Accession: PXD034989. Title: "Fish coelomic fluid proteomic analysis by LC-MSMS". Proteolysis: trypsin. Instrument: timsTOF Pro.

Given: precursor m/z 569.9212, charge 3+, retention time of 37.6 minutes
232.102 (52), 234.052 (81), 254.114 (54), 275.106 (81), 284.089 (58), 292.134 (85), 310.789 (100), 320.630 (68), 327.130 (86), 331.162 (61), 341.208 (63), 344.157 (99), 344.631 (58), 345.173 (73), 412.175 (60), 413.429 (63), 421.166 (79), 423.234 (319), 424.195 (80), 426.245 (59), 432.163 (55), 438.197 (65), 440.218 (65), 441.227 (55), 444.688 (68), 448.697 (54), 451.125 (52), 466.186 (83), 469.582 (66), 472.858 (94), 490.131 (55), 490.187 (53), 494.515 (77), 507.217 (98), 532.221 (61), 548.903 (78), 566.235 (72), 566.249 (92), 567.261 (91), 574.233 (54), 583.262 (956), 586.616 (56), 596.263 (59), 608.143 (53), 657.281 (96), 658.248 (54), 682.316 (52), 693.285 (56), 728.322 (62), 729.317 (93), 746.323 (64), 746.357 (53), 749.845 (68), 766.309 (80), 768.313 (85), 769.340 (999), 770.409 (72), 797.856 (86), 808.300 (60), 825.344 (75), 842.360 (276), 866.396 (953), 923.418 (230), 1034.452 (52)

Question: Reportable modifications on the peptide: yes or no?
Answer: Yes. Modification list: carbamidomethylation on C11.

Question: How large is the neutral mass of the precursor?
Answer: Subtract 1.00728 from the m/z and multiply the result by 3: 1706.742 Da.

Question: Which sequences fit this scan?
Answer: NPDKSDQGPWC[+57.0215]FTR, 0.99

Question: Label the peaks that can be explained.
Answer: 292.13 is y(4)++, 320.63 is b(6)-NH3++, 327.13 is b(3)+, 331.16 is int(DKS), 423.23 is y(3)+, 438.20 is b(4)-NH3+, 566.24 is y(4)-NH3+, 583.26 is y(4)+, 657.28 is b(6)+, 682.32 is y(11)-H2O++, 768.31 is b(7)-NH3+, 769.34 is y(5)+, 825.34 is b(8)-NH3+, 842.36 is b(8)+, 866.40 is y(6)+, 923.42 is y(7)+, 1034.45 is y(8)-NH3+

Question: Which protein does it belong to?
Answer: Prothrombin (LOC113051457, A0A6P6KH95, Carassius auratus), residues 162 to 175 (not unique: other genes encoding it, 1).

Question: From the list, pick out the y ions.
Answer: y3, y4, y5, y6 and y7.